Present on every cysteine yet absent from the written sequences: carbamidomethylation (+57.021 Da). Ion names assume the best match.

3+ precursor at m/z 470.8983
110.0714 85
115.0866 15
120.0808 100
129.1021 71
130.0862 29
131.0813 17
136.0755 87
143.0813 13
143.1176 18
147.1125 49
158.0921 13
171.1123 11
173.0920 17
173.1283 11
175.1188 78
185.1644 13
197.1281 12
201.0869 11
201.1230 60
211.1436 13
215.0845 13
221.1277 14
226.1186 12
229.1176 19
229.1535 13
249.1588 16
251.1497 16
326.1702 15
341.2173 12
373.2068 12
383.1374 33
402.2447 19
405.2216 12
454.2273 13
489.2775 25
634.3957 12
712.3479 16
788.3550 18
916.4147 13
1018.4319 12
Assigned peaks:
y1: 175.1188
y6: 788.3550
y7: 916.4147
y1-NH3: 158.0921
imm(H): 110.0714
imm(F): 120.0808
imm(Y): 136.0755
Proposed peptides:
#1 PFLHQSSEFYR (45%)
Observed mass: 1409.673 Da

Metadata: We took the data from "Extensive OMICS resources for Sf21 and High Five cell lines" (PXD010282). The study's record names Spodoptera frugiperda and Trichoplusia ni. Sample details: strain: Sf21; material: cells; extract: tryptic peptides, high pH reversed-phase prefractionated; method: MaxQuant Andromeda peak list, HCD FTMS. Proteins were subjected to digestion with trypsin. Peaks come from MaxQuant's processed lists, in which most multiply charged fragments are given as 1+.